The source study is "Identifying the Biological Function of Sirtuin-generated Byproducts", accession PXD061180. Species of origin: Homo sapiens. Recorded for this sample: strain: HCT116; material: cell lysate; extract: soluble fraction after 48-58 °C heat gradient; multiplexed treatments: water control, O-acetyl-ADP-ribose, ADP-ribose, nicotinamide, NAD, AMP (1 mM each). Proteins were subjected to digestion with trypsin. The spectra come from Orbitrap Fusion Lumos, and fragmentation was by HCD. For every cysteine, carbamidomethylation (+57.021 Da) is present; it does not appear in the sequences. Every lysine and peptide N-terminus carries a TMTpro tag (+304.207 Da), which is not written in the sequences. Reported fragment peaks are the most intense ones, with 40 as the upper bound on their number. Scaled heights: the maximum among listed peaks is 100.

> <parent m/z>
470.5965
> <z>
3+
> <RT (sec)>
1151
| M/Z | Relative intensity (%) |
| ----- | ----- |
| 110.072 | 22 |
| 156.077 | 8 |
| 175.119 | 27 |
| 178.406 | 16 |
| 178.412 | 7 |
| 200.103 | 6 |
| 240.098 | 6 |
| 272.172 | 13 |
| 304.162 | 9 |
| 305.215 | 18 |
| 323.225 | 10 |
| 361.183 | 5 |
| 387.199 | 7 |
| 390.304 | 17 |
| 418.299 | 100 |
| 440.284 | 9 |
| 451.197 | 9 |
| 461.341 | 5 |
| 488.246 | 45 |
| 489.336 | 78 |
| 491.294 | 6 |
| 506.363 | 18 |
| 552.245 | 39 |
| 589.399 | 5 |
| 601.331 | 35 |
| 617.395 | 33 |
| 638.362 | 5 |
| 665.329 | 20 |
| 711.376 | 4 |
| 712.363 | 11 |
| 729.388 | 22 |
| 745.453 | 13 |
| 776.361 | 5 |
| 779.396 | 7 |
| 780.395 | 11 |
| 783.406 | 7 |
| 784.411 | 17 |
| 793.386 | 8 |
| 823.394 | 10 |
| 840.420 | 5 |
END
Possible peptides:
- LAQQLTM[Oxidation]ER [confident]
Calculated monoisotopic mass: 1408.7669 Da
Precursor mass error: +0.6 ppm
Cleavages seen: 8 of 8
Protein match: Protein NOXP20 (FAM114A1, Q8IWE2)
Location: 277-285
Organism: Homo sapiens
Observed mass: 1408.768 Da
Residues the ladder does not order: none
Marked peaks:
y1: 175.119
internal AQ: 200.103
y2: 304.162
tag ion: 305.215
y3-CH4SO: 387.199
a1: 390.304
b1: 418.299
y3: 451.197
a2: 461.341
y4-CH4SO: 488.246
b2: 489.336
y4: 552.245
a3: 589.399
y5-CH4SO: 601.331
b3: 617.395
y5: 665.329
y6-CH4SO: 729.388
b4: 745.453
y6-NH3: 776.361
y6: 793.386